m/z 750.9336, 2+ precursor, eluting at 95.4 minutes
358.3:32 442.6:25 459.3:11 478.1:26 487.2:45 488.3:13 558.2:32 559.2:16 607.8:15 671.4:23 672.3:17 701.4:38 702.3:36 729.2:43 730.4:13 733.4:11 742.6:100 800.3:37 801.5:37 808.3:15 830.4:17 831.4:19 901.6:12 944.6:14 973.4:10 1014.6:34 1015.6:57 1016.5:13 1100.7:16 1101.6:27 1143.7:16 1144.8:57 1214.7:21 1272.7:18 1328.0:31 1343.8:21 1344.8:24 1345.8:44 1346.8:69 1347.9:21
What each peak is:
m/z 358.3: b1
m/z 459.3: a2
m/z 487.2: b2
m/z 488.3: b2 M+1
m/z 558.2: b3
m/z 559.2: b3 M+1
m/z 671.4: b4
m/z 701.4: y6
m/z 800.3: b5
m/z 830.4: y7
m/z 901.6: b6
m/z 1014.6: y9
m/z 1143.7: y10
ID: [+229.1629]-QEALETAQLLR (very high)
Elemental formula: C62[13C]4H114N17[15N]O21 | Precursor error: +1.1 ppm | Matched intensity: 29% | Bond coverage: 6 of 10 | From protein: Hect e3 ubiquitin (PAPYR_5611, A0ABQ8UHC6) | Order taken from the database: A7-R11

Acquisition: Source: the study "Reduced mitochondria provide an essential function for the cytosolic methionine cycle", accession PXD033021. The specimen is from Paratrimastix pyriformis. The sample: material: cells; tmt channels: differential centrifugation subcellular fractions (LOPIT). The enzyme used for digestion was trypsin. Acquisition details: instrument Orbitrap Fusion, fragmentation CID. Fragment tolerance: 0.5 m/z.